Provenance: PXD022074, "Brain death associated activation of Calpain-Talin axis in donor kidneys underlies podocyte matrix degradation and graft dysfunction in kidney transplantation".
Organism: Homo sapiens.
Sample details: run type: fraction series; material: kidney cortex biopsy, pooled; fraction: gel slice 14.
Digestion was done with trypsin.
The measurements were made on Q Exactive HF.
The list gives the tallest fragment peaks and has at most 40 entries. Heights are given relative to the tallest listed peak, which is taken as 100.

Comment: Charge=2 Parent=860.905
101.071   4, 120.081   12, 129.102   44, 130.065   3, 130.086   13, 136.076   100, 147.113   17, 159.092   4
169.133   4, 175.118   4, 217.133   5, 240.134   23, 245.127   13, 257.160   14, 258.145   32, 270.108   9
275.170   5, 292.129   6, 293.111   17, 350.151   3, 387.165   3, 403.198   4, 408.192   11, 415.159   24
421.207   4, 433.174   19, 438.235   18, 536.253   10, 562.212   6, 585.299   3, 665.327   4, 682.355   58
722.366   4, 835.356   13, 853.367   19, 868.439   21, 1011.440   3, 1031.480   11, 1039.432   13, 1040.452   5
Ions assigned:
ion	m/z
imm Y	136.076
y5	682.355
y1-H2O	129.102
y2-NH3	258.145
b4-H2O	415.159
y6	868.439
b4	433.174
b7	853.367
y3	438.235
y1	147.113
internal-YE	293.111
y2-H2O	257.160
b8	1039.432
internal-PF	245.127
b7-H2O	835.356
y1-NH3	130.086
imm F	120.081
y7	1031.480
internal-PFY	408.192
b3	270.108
internal-YQ	292.129
b5	562.212
y2	275.170
internal-PF-CO	217.133
imm W	159.092
y5-NH3	665.327
imm Q	101.071
y3-NH3	421.207
y4	585.299
internal-YW	350.151
Interpretation: AN(-nh3)TYEKYWPFYQK, leaning, 70%
Measured neutral mass: 1719.795 Da